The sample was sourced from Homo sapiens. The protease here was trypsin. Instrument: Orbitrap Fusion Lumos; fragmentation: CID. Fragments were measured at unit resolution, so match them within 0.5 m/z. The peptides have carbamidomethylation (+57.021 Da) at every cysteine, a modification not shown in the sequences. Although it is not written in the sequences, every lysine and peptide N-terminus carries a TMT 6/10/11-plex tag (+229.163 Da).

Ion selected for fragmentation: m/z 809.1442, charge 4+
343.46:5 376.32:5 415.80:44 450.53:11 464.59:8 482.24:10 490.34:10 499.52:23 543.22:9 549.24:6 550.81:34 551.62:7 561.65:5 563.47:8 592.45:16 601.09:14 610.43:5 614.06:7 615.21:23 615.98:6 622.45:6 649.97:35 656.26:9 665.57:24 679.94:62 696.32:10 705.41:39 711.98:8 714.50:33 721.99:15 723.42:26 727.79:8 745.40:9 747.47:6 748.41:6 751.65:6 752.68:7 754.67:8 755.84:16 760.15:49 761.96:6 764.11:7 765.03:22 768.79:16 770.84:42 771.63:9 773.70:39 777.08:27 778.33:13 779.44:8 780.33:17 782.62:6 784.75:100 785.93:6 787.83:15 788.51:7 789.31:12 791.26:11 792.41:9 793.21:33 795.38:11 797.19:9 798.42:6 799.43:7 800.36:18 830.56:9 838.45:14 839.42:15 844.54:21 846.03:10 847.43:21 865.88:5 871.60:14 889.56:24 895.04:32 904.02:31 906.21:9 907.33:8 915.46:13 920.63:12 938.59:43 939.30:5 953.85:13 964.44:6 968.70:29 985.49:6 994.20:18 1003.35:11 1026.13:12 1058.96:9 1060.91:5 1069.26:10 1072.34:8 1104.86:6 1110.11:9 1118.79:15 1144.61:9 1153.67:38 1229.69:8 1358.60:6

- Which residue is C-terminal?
  Lysine [K].

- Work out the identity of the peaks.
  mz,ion
376.32,y(1)
830.56,y(3)
415.80,y(3)++
499.52,y(4)++
592.45,y(6)++
649.97,y(7)++
770.84,y(9)++
895.04,y(11)++
938.59,y(12)++
1003.35,y(13)++
482.24,b(2)
799.43,b(5)
985.49,b(7)
550.81,b(8)++
1229.69,b(9)
615.21,b(9)++
1358.60,b(10)
679.94,b(10)++
723.42,b(11)++
773.70,b(12)++
847.43,b(13)++
904.02,b(14)++
968.70,b(15)++
1026.13,b(16)++
450.53,y(4)-H3PO4++
665.57,y(8)-H3PO4++
846.03,y(11)-H3PO4++
889.56,y(12)-H3PO4++
1104.86,y(16)-H3PO4++
765.03,b(12)-H2O++
838.45,b(13)-H2O++
1110.11,b(18)-H2O++
714.50,y(8)++ or b(11)-H2O++
1153.67,y(16)++ or b(19)-H3PO4++
784.75,prec-H3PO4++++

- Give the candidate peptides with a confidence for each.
  DHFGLEGDEESTM(+15.99)LEDSVS(+79.97)PKK
Confidence: high, 98%

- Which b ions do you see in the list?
  b2, b5, b7, b8, b9, b10, b11, b12, b13, b14, b15 and b16.

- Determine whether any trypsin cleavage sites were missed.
  Yes: after K21 (1 in all).

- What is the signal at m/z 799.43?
  The peak at m/z 799.43 is the ion b(5), which here means the first 5 residues (DHFGL), charge 1+.

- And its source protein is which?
  Talin-1 (TLN1, Q9Y490), residues 407 to 428.